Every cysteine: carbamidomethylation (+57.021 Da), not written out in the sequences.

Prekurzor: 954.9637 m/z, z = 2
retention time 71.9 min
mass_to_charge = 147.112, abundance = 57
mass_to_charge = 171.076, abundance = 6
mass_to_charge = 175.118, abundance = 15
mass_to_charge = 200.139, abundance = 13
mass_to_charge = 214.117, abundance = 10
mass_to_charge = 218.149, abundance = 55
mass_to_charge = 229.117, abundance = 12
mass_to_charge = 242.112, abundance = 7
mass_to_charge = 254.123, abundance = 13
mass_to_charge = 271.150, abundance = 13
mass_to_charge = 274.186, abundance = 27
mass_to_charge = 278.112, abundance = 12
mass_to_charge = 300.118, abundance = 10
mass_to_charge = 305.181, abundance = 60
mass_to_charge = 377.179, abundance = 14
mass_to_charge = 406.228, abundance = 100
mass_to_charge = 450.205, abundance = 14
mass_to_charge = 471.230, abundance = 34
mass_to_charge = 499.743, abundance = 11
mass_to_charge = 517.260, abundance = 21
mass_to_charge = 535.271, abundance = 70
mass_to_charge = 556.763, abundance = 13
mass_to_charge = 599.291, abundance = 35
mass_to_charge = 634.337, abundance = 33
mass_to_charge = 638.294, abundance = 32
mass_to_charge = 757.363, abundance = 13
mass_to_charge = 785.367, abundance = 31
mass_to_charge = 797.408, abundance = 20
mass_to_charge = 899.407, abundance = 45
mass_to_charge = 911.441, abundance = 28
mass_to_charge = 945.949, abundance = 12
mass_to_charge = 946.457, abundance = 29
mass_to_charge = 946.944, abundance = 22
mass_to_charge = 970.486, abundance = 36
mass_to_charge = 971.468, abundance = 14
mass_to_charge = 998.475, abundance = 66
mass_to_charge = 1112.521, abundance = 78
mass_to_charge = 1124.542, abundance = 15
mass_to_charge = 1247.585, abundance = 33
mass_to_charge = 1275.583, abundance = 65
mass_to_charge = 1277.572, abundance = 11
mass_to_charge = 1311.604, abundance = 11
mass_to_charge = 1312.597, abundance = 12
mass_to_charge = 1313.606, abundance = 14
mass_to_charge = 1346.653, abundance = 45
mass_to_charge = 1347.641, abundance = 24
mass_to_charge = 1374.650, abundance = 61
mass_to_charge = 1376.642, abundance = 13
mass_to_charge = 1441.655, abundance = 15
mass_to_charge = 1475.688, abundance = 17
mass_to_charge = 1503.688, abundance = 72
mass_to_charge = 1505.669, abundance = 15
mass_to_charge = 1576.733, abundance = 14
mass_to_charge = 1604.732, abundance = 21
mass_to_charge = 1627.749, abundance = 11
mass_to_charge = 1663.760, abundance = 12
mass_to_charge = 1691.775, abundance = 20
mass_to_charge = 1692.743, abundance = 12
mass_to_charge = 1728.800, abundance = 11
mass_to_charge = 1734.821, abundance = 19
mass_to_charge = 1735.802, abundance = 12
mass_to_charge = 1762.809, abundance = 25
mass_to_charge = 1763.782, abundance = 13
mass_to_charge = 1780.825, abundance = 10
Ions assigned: 147.11: y1; 200.14: y2-H2O; 214.12: int(NV); 218.15: y2; 229.12: int(VE); 254.12: b2-NH3; 271.15: b2; 278.11: int(NY); 305.18: y3; 377.18: int(VNY); 406.23: y4; 471.23: b4; 499.74: b8++; 517.26: y5-H2O; 535.27: y5; 556.76: b9++; 599.29: b5; 634.34: y6; 638.29: b10++; 785.37: b6; 797.41: y7; 899.41: b7; 911.44: y8; 945.95: parent-H2O++; 946.46: parent-NH3++; 970.49: a8; 998.48: b8; 1112.52: b9; 1124.54: y10; 1247.59: a10; 1275.58: b10; 1346.65: a11; 1374.65: b11; 1475.69: a12; 1503.69: b12; 1604.73: b13; 1691.78: b14; 1734.82: a15; 1762.81: b15
Top candidate: NRAEQWNVNYVETSAK
Match confidence: 0.99
Chemical formula: C82H125N25O28
Calculated mass: 1907.9126 Da
Precursor mass error: +0.1 ppm
Explained intensity: 80%
Cleavages seen: 13 of 15
Precursor neutral mass: 1907.913 Da
Order taken from the database: N1-R2, A3-E4

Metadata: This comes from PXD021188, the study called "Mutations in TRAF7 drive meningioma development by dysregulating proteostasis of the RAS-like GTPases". Derived from Homo sapiens. Conditions of this sample: material: primary meningeal cells; extract: tryptic digest, total proteome. The proteins had been digested by trypsin. Tandem mass spectra were obtained on Q Exactive HF.